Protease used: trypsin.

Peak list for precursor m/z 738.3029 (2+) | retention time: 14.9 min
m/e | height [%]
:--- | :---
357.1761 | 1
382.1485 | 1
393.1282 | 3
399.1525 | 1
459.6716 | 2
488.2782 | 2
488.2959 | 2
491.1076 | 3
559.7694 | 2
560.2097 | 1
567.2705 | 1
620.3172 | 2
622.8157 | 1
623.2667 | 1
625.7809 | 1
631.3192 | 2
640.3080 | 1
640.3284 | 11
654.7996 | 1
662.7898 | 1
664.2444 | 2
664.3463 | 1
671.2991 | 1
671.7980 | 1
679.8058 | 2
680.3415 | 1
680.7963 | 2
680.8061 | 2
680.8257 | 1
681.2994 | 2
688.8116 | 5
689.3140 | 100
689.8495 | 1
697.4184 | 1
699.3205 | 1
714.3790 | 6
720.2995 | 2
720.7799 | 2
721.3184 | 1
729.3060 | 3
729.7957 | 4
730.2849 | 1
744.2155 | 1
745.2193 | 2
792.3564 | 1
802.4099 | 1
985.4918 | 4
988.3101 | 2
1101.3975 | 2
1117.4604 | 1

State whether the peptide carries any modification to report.
Yes, as follows: phosphorylation on S1 and phosphorylation on S3.

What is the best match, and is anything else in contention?
S(ph)RS(ph)PSSPELNNK (almost certain)

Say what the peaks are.
p-H3PO4^2 (689.3140) | y6 (714.3790) | p-NH3^2 (729.7957) | y9 (985.4918) | p-H2O^2 (729.3060) | b3-H3PO4 (393.1282) | b3 (491.1076) | b9 (1101.3975) | b6-H3PO4 (664.2444) | y4 (488.2782) | b8 (988.3101) | b6-H2O (744.2155) | y11^2 (654.7996) | int ELN (357.1761) | b10-H3PO4 (1117.4604)

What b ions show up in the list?
b3, b8 and b9.